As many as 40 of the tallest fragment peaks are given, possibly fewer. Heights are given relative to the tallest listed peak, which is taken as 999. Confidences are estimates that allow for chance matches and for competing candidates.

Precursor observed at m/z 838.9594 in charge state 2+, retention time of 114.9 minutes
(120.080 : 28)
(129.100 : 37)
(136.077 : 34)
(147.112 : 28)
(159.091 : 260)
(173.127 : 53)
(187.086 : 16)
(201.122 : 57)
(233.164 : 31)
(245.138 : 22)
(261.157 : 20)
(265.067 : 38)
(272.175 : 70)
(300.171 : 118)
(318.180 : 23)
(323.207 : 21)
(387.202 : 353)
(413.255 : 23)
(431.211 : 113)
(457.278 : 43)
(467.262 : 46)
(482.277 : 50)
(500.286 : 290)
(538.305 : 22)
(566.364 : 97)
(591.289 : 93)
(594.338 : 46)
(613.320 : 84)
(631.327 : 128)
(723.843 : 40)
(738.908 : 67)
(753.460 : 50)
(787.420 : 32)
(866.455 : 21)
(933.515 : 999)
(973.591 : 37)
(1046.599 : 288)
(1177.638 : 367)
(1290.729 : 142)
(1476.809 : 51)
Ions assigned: 147.112 [y1] | 457.278 [y4] | 594.338 [y5] | 933.515 [y8] | 467.262 [y8²⁺] | 1046.599 [y9] | 1177.638 [y10] | 1290.729 [y11] | 1476.809 [y12] | 738.908 [y12²⁺] | 201.122 [b2] | 387.202 [b3] | 500.286 [b4] | 631.327 [b5] | 482.277 [b4-H2O] | 613.320 [b5-H2O] | 173.127 [a2] | 272.175 [int. IW-CO] | 300.171 [int. IW] | 413.255 [int. IWL] | 431.211 [int. WLM] | 591.289 [int. PEIHN] | 159.091 [imm W]
Likeliest peptide: SIWLMIPEIHNPVK 99%
Calculated monoisotopic mass: 1675.9120 Da | Mass error: -4.6 ppm | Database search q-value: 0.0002 | Residues the ladder does not order: S1-I2, P7-I9, N11-V13

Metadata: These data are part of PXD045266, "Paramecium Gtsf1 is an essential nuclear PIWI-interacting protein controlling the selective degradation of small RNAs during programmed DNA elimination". The sample is from Paramecium triaurelia. Experimental condition: strain: 51; material: whole cells; time: about 1.5 h before onset of autogamy; extract: anti-FLAG immunoprecipitation. The proteins had been digested by trypsin. Instrument | LTQ Orbitrap Elite.